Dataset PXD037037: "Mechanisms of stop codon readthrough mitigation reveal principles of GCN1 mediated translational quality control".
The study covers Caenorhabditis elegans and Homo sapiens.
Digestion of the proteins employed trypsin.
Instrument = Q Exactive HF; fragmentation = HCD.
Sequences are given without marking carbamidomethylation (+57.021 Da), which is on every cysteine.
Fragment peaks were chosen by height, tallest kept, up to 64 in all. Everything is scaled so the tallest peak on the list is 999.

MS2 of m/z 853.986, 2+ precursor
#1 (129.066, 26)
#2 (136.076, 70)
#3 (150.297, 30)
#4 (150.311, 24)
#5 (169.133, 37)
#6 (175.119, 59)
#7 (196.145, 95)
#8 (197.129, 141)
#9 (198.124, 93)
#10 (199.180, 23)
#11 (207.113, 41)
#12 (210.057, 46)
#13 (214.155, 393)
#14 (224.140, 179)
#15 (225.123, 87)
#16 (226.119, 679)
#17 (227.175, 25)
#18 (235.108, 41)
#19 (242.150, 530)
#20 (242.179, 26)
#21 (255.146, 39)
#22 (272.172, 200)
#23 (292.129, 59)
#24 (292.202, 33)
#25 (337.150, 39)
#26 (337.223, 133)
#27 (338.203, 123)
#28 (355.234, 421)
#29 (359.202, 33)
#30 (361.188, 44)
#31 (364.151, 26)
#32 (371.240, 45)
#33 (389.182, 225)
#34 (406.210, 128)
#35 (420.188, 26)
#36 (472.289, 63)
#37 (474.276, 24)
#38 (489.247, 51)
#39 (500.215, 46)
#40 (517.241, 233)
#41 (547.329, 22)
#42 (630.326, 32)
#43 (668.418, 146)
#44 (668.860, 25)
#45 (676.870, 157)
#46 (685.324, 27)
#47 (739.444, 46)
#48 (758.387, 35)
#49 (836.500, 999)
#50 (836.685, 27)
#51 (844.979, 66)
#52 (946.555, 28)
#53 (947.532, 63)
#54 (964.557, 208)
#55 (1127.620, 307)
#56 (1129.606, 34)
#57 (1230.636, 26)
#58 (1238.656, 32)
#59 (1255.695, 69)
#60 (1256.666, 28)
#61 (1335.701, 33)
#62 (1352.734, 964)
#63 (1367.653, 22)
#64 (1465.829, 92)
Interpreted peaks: 175.119 = y1; 272.172 = y2; 371.240 = y3; 472.289 = y4; 739.444 = y7; 836.500 = y8; 964.557 = y9; 1127.620 = y10; 1352.734 = y12; 676.870 = y12++; 1465.829 = y13; 242.150 = b2; 355.234 = b3; 255.146 = y2-NH3; 946.555 = y9-H2O; 947.532 = y9-NH3; 1238.656 = y11-NH3; 1335.701 = y12-NH3; 224.140 = b2-H2O; 225.123 = b2-NH3; 337.223 = b3-H2O; 214.155 = a2; 844.979 = precursor-H2O++; 169.133 = internal PV-CO; 197.129 = internal PV; 198.124 = internal PQ-CO; 199.180 = internal LL-CO; 226.119 = internal PQ; 227.175 = internal LL; 292.129 = internal QY; 389.182 = internal PQY; 420.188 = internal QYQ; 517.241 = internal PQYQ; 136.076 = immonium Y
Candidates:
- QLLPQYQPAPVTVPR (99%)
Modified residues: none
Theoretical neutral mass: 1705.9515 Da
Explained intensity: 83%
Bonds covered: 10 of 14
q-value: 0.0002
Protein: Carboxypeptidase (ctsa-2, Q94269)
Protein positions: 1648-1662
Protein's organism: Caenorhabditis elegans